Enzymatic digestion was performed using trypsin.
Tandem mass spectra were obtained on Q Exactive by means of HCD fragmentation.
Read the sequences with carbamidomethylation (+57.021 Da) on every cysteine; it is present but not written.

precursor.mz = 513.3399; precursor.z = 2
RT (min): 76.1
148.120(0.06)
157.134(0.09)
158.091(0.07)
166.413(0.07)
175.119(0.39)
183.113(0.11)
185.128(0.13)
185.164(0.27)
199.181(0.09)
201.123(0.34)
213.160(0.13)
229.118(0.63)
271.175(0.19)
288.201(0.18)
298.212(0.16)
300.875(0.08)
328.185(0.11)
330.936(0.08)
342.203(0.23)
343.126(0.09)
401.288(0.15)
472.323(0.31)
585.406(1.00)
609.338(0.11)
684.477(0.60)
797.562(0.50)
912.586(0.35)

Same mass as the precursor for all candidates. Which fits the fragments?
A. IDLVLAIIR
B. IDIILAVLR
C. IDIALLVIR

Choose A, IDLVLAIIR.

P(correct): 99%
Identified fragments: 157.134 [LA-CO internal], 158.091 [y1-NH3+], 175.119 [y1+], 185.128 [LA internal], 185.164 [LV-CO internal], 201.123 [a2+], 213.160 [LV internal], 229.118 [b2+], 271.175 [y2-NH3+], 288.201 [y2+], 298.212 [LAI internal], 328.185 [DLV internal], 342.203 [b3+], 401.288 [y3+], 472.323 [y4+], 585.406 [y5+], 684.477 [y6+], 797.562 [y7+], 912.586 [y8+]